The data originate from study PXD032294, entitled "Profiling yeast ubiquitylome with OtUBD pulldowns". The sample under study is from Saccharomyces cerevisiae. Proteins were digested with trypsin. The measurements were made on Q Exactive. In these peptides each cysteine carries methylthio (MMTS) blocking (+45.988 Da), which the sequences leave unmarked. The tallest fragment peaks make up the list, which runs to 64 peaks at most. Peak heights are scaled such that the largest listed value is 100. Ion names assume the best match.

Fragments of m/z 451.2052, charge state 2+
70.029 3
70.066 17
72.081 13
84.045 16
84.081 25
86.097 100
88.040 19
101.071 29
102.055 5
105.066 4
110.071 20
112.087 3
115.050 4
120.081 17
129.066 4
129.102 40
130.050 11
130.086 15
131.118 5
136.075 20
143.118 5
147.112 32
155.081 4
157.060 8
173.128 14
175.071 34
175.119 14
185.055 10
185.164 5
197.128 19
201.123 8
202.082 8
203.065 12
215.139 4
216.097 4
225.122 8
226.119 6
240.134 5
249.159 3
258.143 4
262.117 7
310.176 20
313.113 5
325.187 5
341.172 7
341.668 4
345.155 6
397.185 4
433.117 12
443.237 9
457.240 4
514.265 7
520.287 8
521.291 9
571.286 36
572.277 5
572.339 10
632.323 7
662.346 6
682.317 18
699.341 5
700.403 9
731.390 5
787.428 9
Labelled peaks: 147.11 [y1], 310.18 [y2], 457.24 [y3], 514.27 [y4], 571.29 [y5], 699.34 [y6], 203.07 [b2], 129.10 [y1-H2O], 130.09 [y1-NH3], 682.32 [y6-NH3], 185.06 [b2-H2O], 313.11 [b3-H2O], 88.04 [a1], 175.07 [a2], 262.12 [internal GGF], 84.05 [imm. Q-NH3], 84.08 [imm. K-NH3], 101.07 [imm. Q], 120.08 [imm. F], 136.08 [imm. Y]
Likeliest peptide: DSQGGFYK
Confidence: very strong, 99%
Other candidates: none found
PTMs: none | Molecular formula: C40H56N10O14 | Monoisotopic mass: 900.3977 Da | Precursor error: -2.1 ppm | Matched intensity: 47% | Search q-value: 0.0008 | Protein match: Ubiquitin carboxyl-terminal hydrolase 6 (UBP6, P43593) | Taxon: Saccharomyces cerevisiae | Observed mass: 900.396 Da | Stretches of unproven order: D1-S2